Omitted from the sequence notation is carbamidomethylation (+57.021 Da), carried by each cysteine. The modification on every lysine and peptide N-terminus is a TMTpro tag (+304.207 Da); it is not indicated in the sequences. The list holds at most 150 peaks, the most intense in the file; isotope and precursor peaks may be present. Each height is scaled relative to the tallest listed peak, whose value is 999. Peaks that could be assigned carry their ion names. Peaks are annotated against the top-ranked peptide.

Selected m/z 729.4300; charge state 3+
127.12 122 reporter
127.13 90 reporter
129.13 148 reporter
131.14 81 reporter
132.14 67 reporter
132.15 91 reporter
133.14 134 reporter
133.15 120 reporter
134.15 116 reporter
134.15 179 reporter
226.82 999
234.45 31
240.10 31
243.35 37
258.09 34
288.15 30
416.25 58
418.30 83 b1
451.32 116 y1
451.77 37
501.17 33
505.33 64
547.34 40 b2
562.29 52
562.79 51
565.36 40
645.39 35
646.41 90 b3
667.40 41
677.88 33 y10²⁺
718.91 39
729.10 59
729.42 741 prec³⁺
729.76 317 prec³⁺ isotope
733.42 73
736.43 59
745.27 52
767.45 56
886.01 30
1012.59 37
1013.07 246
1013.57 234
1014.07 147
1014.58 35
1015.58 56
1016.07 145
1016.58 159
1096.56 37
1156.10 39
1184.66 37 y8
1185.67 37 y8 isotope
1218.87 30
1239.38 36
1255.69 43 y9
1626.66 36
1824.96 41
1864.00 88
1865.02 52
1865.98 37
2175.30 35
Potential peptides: {"IEVVSVAPVLAEAMK + a sodium ion in place of a proton (+21.982 Da) (site open)": "possible"}

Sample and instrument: Digested with trypsin. Spectra were acquired on Orbitrap Fusion Lumos.